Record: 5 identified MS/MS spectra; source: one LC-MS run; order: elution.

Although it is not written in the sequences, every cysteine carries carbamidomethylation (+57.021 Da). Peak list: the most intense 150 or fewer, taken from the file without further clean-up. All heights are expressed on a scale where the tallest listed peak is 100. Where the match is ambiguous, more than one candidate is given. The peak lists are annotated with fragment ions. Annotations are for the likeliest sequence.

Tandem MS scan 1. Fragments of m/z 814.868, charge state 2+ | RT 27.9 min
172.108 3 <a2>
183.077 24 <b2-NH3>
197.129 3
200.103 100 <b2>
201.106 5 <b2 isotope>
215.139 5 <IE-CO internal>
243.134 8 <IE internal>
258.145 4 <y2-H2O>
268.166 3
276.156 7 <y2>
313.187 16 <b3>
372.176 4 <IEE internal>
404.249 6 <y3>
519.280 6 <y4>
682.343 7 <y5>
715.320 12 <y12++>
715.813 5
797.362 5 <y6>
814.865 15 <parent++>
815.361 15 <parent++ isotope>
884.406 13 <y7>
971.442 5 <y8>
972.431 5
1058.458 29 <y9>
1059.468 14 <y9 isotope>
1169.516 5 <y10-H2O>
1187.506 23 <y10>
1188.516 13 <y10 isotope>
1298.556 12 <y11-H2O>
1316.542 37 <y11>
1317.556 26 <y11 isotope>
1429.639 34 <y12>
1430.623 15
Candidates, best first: {"AQIEESSSDYDKEK": "secure"}

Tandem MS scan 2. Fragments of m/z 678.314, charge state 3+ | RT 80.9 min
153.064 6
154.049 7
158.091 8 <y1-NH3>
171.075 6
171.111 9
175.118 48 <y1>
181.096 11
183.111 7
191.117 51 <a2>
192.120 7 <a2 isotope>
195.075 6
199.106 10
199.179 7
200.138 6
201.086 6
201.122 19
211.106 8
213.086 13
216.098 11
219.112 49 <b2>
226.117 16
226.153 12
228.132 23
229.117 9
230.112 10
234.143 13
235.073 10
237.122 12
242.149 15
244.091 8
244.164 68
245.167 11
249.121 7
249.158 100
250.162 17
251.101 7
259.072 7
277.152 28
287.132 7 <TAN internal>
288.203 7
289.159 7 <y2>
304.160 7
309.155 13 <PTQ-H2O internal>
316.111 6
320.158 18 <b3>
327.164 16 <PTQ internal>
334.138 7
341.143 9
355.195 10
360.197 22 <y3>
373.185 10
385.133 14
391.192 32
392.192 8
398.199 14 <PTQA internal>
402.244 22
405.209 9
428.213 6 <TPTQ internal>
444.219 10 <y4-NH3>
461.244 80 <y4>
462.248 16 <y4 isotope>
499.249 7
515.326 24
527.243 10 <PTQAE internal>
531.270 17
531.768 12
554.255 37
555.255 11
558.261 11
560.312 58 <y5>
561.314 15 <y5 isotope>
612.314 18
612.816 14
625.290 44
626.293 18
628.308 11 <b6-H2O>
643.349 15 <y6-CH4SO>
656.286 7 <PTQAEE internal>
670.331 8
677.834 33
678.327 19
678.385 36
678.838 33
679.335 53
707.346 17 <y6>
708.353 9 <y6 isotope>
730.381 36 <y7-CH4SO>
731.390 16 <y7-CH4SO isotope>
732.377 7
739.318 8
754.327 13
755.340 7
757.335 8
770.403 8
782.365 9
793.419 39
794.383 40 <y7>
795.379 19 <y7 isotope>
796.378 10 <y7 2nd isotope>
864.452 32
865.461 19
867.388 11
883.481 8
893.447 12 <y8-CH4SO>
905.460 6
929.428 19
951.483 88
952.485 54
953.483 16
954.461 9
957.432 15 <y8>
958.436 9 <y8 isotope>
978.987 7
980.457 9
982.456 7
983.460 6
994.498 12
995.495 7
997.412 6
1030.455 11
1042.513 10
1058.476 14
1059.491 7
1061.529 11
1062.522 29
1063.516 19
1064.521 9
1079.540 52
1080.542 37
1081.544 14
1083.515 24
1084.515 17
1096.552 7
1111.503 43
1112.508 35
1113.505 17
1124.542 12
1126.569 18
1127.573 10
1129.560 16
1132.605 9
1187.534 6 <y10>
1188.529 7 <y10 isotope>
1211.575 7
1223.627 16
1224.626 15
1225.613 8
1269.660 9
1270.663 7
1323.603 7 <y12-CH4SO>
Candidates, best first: {"AFTPTQAEETYSM(+15.99)VTANR": "secure"}

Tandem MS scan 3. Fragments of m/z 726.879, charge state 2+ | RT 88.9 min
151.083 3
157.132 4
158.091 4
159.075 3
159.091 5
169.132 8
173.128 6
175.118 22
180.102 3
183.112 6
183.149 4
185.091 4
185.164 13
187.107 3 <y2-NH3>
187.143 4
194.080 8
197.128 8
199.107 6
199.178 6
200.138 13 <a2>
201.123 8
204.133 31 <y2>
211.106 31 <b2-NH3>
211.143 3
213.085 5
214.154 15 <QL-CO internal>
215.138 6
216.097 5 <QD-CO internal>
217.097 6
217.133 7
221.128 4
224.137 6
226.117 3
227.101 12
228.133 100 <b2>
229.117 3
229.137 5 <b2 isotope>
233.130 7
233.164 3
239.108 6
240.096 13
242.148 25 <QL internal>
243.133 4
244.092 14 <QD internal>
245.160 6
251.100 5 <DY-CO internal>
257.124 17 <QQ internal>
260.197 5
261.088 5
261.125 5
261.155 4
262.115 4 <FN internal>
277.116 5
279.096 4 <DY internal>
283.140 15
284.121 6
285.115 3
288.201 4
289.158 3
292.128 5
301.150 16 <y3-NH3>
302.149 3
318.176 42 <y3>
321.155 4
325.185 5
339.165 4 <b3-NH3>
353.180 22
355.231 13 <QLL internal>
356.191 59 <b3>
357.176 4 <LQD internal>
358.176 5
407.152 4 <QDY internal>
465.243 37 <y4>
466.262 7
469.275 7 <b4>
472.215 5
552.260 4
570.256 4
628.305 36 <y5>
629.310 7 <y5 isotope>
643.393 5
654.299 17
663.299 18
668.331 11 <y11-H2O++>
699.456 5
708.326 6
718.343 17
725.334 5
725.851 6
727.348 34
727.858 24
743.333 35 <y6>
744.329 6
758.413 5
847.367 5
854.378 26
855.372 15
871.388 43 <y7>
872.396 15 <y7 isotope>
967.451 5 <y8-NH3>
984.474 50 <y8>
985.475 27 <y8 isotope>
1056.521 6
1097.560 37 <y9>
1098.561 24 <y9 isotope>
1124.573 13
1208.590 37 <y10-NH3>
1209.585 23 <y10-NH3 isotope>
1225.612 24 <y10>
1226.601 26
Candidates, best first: {"VQQLLQDYFNGK": "secure"}

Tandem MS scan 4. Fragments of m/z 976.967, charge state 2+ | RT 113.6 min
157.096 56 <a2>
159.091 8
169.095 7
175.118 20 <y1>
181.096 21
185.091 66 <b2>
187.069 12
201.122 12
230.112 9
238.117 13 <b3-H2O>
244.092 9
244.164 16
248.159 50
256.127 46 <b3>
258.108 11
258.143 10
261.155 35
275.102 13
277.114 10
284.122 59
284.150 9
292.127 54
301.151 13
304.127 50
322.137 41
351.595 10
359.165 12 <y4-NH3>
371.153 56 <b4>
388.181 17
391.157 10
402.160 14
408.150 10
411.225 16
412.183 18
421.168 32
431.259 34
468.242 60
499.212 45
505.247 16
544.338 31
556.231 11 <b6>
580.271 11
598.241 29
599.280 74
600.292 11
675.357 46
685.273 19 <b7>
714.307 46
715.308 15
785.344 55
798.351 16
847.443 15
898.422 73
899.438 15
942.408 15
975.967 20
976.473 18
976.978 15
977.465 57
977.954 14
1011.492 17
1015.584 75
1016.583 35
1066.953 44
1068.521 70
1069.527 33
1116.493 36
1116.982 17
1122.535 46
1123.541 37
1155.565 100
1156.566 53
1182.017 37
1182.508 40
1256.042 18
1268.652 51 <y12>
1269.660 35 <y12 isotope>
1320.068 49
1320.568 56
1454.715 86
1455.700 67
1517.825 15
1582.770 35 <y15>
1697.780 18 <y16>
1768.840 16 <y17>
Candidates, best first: {"SPADANERSGELGRHGGSR": "probable"}

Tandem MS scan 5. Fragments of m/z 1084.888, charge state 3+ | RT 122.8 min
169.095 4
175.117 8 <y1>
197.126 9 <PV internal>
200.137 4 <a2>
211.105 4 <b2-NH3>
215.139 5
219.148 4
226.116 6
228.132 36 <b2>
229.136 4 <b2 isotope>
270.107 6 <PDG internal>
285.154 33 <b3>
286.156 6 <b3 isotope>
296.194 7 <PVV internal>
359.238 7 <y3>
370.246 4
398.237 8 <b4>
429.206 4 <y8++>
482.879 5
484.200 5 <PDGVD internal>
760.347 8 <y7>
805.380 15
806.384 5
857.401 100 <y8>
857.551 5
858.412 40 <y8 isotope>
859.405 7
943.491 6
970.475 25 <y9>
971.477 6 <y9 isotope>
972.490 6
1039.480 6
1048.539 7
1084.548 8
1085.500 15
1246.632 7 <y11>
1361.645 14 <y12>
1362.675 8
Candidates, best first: {"NLGIPVVSIVDTNSNPDGVDYIIPGNDDAIR": "probable"}

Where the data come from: Proteins were proteolysed with trypsin. Instrument: Q Exactive.